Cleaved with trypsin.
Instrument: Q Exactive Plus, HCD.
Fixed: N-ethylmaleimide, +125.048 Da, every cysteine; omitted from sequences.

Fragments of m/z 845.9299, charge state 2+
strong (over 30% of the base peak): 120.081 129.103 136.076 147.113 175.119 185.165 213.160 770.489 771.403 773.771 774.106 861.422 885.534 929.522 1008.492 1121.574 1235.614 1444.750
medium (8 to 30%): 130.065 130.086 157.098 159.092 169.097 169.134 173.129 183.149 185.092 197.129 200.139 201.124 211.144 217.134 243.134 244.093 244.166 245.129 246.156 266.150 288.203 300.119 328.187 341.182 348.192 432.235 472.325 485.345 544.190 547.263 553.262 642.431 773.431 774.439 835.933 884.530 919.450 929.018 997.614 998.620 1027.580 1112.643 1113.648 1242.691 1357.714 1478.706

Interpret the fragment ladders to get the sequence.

The neutral mass of the precursor (m/z 845.9299, 2+) is 1689.845 Da.

y series, read from the C-terminus, starting from water plus a proton (19.018):
y1 175.119: +156.101 = R
y2 246.156: +71.037 = A
y3 432.235: +186.079 = W
y4 547.263: +115.028 = D
y? 861.422: +314.159 = a gap that fits K + W (order open)
y? 1008.492: +147.070 = F
y? 1121.574: +113.082 = L/I
y? 1235.614: +114.040 = N
y? 1478.706: +243.092 = a gap that fits D + Q, or E + N, or G + W (order open)
The gap from the last y ion to the whole peptide (MH+) is 212.15, which corresponds to a gap that fits L/I + V (order open)

b ladder from the N-terminus, baseline proton = 1.007:
b2 213.160: +212.153 = a gap that fits L/I + V (order open)
b3 328.187: +115.027 = D

Joining the ladders at b 328.187 and y 1235.614: 128.06 = Q

The steps fix [gap 212.153]DQNLF[gap 314.159]DWAR, where a mass stands for residues that they leave open. Each L may be isoleucine.

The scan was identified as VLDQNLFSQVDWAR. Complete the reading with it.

212.153 = VL (calculated 212.152)
314.159 = SQV (calculated 314.159)
The whole peptide comes to 1689.847 Da, against 1689.845 measured.

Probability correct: 99%
Marked peaks:
120.081	F immonium
159.092	W immonium
175.119	y1
185.165	a2
213.160	b2
246.156	y2
328.187	b3
348.192	internal LFS
432.235	y3
547.263	y4
553.262	b5-NH3
861.422	y7
1008.492	y8
1121.574	y9
1235.614	y10
1478.706	y12
Further peaks fit a co-eluting peptide: FPSDEDLNGAAVALLR (2+), giving b2 245.129, y2 288.203, y4 472.325, y6 642.431, y8 770.489, y9 884.530, y10 997.614, y11 1112.643